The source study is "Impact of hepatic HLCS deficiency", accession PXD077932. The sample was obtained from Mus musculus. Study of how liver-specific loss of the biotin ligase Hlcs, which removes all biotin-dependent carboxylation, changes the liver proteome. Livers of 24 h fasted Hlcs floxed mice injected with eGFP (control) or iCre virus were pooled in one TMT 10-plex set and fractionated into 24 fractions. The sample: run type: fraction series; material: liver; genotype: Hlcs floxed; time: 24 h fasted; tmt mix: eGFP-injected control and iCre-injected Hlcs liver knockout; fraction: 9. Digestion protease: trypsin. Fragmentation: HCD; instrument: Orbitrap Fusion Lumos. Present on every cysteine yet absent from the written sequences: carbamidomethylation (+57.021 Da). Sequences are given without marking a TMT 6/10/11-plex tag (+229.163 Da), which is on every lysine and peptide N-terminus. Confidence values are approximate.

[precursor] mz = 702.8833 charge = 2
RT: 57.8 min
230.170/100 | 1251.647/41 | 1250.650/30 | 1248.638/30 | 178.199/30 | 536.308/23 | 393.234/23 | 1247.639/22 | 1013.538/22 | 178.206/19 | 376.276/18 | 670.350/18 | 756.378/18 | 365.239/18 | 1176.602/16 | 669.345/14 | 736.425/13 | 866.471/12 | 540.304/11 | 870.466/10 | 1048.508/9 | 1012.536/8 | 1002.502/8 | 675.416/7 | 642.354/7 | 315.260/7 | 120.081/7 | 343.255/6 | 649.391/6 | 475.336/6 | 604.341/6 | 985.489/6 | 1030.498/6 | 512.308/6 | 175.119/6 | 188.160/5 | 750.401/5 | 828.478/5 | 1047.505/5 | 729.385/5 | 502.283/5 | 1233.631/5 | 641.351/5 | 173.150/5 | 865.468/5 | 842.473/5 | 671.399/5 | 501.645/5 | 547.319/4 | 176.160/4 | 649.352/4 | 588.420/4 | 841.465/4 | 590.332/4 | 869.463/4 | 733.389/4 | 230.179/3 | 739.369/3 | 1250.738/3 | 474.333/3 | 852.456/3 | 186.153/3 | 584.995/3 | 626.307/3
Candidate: YFESLCK - very strong, 99%
Mods: only the fixed ones
Molecular formula: C59[13C]8H103N11[15N]2O17S
Bond coverage: 6 of 6
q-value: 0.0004
Organism: Mus musculus
Observed mass: 1403.752 Da
Stretches of unproven order: none
Interpreted peaks:
230.170/100 "cleaved tag" | 1251.647/41 "n/a" | 1250.650/30 "n/a" | 1248.638/30 "n/a" | 178.199/30 "n/a" | 536.308/23 "y2+" | 393.234/23 "b1+" | 1247.639/22 "n/a" | 1013.538/22 "n/a" | 178.206/19 "n/a" | 376.276/18 "y1+" | 670.350/18 "n/a" | 756.378/18 "b4+" | 365.239/18 "a1+" | 1176.602/16 "n/a" | 669.345/14 "b3+" | 736.425/13 "y4+" | 866.471/12 "n/a" | 540.304/11 "b2+" | 870.466/10 "n/a" | 1048.508/9 "n/a" | 1012.536/8 "y6+" | 1002.502/8 "n/a" | 675.416/7 "n/a" | 642.354/7 "n/a" | 315.260/7 "n/a" | 120.081/7 "imm. F" | 343.255/6 "n/a" | 649.391/6 "y3+" | 475.336/6 "n/a" | 604.341/6 "n/a" | 985.489/6 "n/a" | 1030.498/6 "n/a" | 512.308/6 "a2+" | 175.119/6 "n/a" | 188.160/5 "n/a" | 750.401/5 "n/a" | 828.478/5 "n/a" | 1047.505/5 "n/a" | 729.385/5 "n/a" | 502.283/5 "n/a" | 1233.631/5 "n/a" | 641.351/5 "a3+" | 173.150/5 "n/a" | 865.468/5 "y5+" | 842.473/5 "n/a" | 671.399/5 "n/a" | 501.645/5 "n/a" | 547.319/4 "n/a" | 176.160/4 "n/a" | 649.352/4 "n/a" | 588.420/4 "n/a" | 841.465/4 "a5+" | 590.332/4 "n/a" | 869.463/4 "b5+" | 733.389/4 "n/a" | 230.179/3 "n/a" | 739.369/3 "n/a" | 1250.738/3 "n/a" | 474.333/3 "n/a" | 852.456/3 "n/a" | 186.153/3 "n/a" | 584.995/3 "n/a" | 626.307/3 "n/a"